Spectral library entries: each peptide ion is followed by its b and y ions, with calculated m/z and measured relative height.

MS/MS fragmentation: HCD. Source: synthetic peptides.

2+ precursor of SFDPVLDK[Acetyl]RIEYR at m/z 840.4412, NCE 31
175.119 4 (y(1)) / 338.182 13 (y(2)) / 453.761 24 (y(6)++) / 567.817 1 (y(8)++) / 665.878 100 (y(10)++) / 906.516 1 (y(6)) / 1342.700 6 (b(11))

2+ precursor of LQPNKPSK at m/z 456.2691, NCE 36
147.113 49 (y(1)) / 234.145 11 (y(2)) / 242.150 26 (b(2)) / 331.198 71 (y(3)) / 335.698 10 (y(6)++) / 459.293 18 (y(4)) / 573.336 10 (y(5)) / 670.388 100 (y(6))

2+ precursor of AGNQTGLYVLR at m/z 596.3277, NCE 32
129.066 10 (b(2)) / 175.119 17 (y(1)) / 243.109 31 (b(3)) / 288.203 24 (y(2)) / 371.167 8 (b(4)) / 387.271 20 (y(3)) / 472.215 5 (b(5)) / 475.277 1 (y(8)++) / 550.335 45 (y(4)) / 642.321 1 (b(7))
663.419 16 (y(5)) / 720.440 100 (y(6)) / 821.488 82 (y(7)) / 949.547 15 (y(8)) / 1063.589 1 (y(9))

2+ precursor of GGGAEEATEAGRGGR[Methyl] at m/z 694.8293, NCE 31
172.072 14 (b(3)) / 189.135 26 (y(1)) / 243.109 25 (b(4)) / 303.178 27 (y(3)) / 372.151 18 (b(5)) / 409.217 4 (y(8)++) / 444.736 100 (y(9)++) / 501.194 12 (b(6)) / 509.257 80 (y(10)++) / 516.300 13 (y(5))
572.231 15 (b(7)) / 573.779 12 (y(11)++) / 587.337 51 (y(6)) / 609.297 14 (y(12)++) / 637.808 38 (y(13)++) / 666.319 11 (y(14)++) / 716.380 12 (y(7)) / 802.321 13 (b(9)) / 817.427 22 (y(8)) / 888.465 19 (y(9))
1017.507 14 (y(10)) / 1086.481 18 (b(12)) / 1200.524 27 (b(14))

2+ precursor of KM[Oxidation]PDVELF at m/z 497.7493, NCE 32
166.086 100 (y(1)) / 276.138 17 (b(2)) / 279.170 27 (y(2)) / 488.217 13 (b(4)) / 587.286 29 (b(5)) / 716.328 70 (b(6)) / 829.412 15 (b(7))